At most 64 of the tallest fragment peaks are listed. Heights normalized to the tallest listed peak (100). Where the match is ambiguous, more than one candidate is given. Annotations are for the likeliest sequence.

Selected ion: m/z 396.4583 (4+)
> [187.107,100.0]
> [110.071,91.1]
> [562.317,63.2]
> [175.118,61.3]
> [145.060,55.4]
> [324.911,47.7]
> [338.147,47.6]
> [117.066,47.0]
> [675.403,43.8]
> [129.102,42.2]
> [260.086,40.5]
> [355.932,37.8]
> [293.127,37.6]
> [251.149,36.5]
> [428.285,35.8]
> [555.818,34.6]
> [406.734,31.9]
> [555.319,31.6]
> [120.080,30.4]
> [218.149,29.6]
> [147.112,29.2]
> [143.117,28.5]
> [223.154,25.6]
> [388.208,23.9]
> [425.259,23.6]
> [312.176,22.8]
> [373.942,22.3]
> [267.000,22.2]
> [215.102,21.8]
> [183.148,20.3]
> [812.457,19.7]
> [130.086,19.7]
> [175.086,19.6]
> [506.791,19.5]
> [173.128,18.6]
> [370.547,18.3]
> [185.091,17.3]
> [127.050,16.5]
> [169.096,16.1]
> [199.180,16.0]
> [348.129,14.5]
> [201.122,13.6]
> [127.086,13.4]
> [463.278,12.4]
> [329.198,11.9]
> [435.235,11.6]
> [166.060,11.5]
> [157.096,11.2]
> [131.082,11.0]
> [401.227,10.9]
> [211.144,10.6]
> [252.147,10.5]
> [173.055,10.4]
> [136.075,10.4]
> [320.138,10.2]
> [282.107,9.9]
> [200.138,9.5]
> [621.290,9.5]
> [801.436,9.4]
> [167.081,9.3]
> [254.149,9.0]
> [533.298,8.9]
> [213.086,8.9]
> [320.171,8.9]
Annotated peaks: {"110.071": "H immonium", "562.317": "y4", "175.118": "y1", "145.060": "b2", "117.066": "a2", "675.403": "y5", "260.086": "b3", "555.818": "y9(2+) isotope", "406.734": "y6(2+)", "555.319": "y9(2+)", "388.208": "internal HIH", "425.259": "y3", "312.176": "y2", "812.457": "y6", "506.791": "y8(2+)", "370.547": "y9(3+)", "127.050": "b2-18", "463.278": "y7(2+)", "435.235": "internal PSLH"}
Possible peptides:
  SGDVDPSLHIHLHR, near certain, 99%
Chemical formula: C68H107N23O21 | Mass error: +1.8 ppm | Share of listed intensity explained: 41% | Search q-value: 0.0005 | Residues whose order the peaks leave open: S1-G2, V4-D5

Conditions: Cleaved with trypsin. Spectra from Q Exactive, fragmentation method HCD.